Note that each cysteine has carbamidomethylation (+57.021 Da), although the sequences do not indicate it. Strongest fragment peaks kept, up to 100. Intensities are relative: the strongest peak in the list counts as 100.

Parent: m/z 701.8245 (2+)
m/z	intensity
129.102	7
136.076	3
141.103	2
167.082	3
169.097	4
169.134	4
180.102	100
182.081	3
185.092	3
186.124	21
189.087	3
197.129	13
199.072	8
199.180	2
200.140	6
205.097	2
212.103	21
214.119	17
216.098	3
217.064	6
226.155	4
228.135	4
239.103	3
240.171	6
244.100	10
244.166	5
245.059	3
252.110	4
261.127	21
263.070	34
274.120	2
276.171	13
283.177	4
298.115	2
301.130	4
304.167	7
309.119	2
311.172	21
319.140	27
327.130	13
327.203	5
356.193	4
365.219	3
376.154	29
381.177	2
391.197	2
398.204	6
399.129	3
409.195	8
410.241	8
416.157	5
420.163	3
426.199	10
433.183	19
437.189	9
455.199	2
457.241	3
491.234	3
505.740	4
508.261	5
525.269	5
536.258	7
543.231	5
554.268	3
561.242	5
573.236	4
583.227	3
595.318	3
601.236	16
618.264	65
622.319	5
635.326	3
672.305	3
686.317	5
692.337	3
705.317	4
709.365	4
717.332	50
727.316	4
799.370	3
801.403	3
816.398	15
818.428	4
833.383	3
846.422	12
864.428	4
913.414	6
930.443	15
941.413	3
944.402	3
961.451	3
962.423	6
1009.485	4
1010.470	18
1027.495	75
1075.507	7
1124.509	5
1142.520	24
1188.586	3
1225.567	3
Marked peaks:
136.076 → Y immonium
182.081 → y1
186.124 → int NV-CO
197.129 → b2-CH4SO
212.103 → int PN
214.119 → int NV
252.110 → int NH
261.127 → b2
263.070 → int M[+15.9949]D
301.130 → y2-H2O
311.172 → int PNV
319.140 → y2
327.130 → int DPN
376.154 → b3
410.241 → int PNVV
416.157 → y3-NH3
426.199 → int DPNV
433.183 → y3
437.189 → int GQNH
455.199 → b4-H2O
505.740 → y9-NH3++
543.231 → y4-H2O
561.242 → y4
595.318 → int PNVVGQ
601.236 → y5-NH3
618.264 → y5
622.319 → b6-CH4SO
686.317 → b6
717.332 → y6
799.370 → y7-NH3
816.398 → y7
913.414 → y8-NH3
930.443 → y8
1010.470 → y9-NH3
1027.495 → y9
1124.509 → y10-H2O
1142.520 → y10
1225.567 → y11-CH4SO
Sequence: IM[+15.9949]DPNVVGQNHY, almost certain, 99%
Calculated mass: 1401.6347 Da | Error: -0.2 ppm | Protein match: ATP synthase subunit beta, mitochondrial (atp-2, P46561) | Neutral mass: 1401.634 Da | Specificity: one end was not made by the enzyme

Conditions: The sample derives from Caenorhabditis elegans. Sample details: strain: syp-4::ha(ie29); gfp::cosa-1(meIs8); genotype: HA-tagged SYP-4, GFP-tagged COSA-1; material: meiotic nuclei from germline; time: young adult (48 hours after L1); medium: peptone-enriched nematode growth medium with E. coli OP50; treatment: bait: anti-HA antibody (SYP-4::HA); extract: anti-HA immunoprecipitation, in-gel digestion. Digestion: chymotrypsin.